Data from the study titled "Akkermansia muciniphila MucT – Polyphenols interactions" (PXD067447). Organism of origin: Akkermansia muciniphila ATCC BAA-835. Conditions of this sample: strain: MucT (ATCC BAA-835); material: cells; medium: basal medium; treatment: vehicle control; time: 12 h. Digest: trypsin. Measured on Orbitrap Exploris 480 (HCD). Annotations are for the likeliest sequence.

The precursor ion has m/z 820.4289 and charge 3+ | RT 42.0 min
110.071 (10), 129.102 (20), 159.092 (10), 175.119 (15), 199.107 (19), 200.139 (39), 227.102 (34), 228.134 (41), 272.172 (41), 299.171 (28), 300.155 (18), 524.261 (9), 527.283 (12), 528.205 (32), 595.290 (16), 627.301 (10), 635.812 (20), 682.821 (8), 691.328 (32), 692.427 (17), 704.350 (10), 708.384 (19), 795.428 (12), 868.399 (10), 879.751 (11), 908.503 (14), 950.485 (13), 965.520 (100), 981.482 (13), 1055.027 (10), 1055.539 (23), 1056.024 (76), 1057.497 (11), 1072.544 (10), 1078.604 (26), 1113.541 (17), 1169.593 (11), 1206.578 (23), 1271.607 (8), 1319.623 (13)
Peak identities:
m/z 175.119: y1 +R
m/z 524.261: y3 +WY
m/z 708.384: y5 +LA
m/z 908.503: y7 +SL
m/z 965.520: y8 +G
m/z 1078.604: y9 +I
m/z 868.399: b8
m/z 981.482: b9 +L
m/z 627.301: b12(2+) +TGN
m/z 691.328: b13(2+) +Q
m/z 682.821: b13-NH3(2+)
m/z 299.171: internal QIG
m/z 110.071: imm(H)
m/z 159.092: imm(W)
Call: GEDGKMHLLTGNQIGSLLAWYR, 90%
Elemental formula: C109H171N31O32S
Precursor error: +9.0 ppm
Cleavages seen: 9 of 21
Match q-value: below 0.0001